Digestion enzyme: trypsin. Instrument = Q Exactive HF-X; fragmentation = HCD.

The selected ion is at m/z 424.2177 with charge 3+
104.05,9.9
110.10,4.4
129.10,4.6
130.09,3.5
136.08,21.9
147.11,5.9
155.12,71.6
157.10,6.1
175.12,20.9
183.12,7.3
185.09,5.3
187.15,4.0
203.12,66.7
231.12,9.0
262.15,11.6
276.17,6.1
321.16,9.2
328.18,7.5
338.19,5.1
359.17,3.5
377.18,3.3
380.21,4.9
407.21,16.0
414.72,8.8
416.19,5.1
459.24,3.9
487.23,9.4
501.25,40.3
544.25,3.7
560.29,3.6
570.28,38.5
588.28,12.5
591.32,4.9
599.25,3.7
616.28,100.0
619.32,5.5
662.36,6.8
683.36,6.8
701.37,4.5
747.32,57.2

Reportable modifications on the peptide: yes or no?
No modifications to list.

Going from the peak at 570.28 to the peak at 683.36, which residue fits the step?
Peak-to-peak difference 113.08; matches leucine or isoleucine (L/I), residue mass 113.08.

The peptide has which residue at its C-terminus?
Arginine, R.

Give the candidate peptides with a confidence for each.
RSDGATLYMTR (high, 99%)

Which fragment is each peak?
570.28 [y4] | 136.08 [imm. Y] | 175.12 [y1] | 407.21 [y3] | 588.28 [b6] | 104.05 [imm. M] | 487.23 [b5] | 683.36 [y5] | 276.17 [y2] | 701.37 [b7] | 459.24 [a5] | 560.29 [a6] | 359.17 [b3]

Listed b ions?
b3, b5, b6 and b7.

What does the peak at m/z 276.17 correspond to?
m/z: 276.17 | Ion: y2 | Description: the last 2 residues (TR), charge 1+